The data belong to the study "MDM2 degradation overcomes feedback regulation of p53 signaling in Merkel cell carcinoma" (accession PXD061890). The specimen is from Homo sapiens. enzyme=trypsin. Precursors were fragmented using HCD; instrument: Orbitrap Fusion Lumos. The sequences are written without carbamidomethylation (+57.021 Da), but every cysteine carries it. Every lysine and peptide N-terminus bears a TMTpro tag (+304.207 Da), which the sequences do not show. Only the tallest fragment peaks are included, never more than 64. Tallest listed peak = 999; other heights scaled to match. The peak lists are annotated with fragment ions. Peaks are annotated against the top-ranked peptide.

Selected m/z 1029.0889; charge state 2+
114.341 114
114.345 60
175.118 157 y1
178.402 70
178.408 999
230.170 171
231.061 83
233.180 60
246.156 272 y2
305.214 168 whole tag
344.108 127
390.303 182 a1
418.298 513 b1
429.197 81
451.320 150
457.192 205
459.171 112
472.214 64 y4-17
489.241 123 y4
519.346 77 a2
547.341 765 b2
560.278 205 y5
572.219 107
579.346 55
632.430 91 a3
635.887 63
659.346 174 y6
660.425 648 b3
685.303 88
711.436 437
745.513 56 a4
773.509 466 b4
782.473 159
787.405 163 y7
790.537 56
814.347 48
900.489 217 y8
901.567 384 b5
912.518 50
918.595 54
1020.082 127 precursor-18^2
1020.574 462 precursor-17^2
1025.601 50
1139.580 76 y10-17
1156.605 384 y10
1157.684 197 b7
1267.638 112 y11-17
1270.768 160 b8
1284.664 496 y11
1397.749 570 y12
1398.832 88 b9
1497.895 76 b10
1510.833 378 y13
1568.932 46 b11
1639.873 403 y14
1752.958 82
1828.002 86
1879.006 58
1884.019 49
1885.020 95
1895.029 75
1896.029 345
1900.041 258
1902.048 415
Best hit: LEILQQQLQVANEAR
Conf.: 0.99
Mods: only the fixed ones
Formula: C83[13C]7H154N24[15N]2O28
Bond coverage: 12 of 14
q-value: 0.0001
Protein match: Nuclear mitotic apparatus protein 1 (NUMA1, Q14980)
Protein positions: 617-631
Organism: Homo sapiens
Precursor neutral mass: 2056.163 Da
Order taken from the database: N12-E13